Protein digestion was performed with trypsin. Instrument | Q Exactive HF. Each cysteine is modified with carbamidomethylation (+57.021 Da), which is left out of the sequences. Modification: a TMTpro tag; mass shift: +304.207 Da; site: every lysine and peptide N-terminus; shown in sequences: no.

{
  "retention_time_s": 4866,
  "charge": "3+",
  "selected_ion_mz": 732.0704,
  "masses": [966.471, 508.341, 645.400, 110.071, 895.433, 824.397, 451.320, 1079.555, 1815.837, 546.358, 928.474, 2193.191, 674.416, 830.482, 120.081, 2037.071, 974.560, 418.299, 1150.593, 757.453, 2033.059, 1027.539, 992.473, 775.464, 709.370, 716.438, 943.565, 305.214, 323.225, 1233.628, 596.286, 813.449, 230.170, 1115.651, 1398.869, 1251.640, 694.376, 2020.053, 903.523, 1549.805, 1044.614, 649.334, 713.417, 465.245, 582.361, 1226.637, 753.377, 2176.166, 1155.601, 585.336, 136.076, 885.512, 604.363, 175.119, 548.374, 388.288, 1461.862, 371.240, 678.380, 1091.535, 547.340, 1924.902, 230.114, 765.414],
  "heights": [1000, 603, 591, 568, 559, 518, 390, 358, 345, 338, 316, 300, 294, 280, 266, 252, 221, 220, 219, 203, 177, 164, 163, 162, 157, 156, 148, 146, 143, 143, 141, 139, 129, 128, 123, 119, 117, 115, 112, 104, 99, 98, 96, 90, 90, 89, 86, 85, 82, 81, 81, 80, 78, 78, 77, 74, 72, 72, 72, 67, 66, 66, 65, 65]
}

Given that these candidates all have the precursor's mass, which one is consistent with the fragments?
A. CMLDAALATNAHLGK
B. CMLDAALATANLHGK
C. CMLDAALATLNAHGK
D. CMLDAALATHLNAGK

Answer: C (CMLDAALATLNAHGK). Matched b and y ions per candidate: 14 for A, 16 for B, 18 for C and 14 for D.

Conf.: 0.99
Interpreted peaks: imm. H (110.07); whole tag (305.21); y1 (451.32); b1 (465.25); y2 (508.34); b2 (596.29); y3 (645.40); b3 (709.37); y4 (716.44); y5-NH3 (813.45); b4 (824.40); y5 (830.48); b5 (895.43); y6 (943.57); b6 (966.47); y7 (1044.61); b7 (1079.56); y8 (1115.65); b8 (1150.59); b9-H2O (1233.63); b9 (1251.64); b12 (1549.81)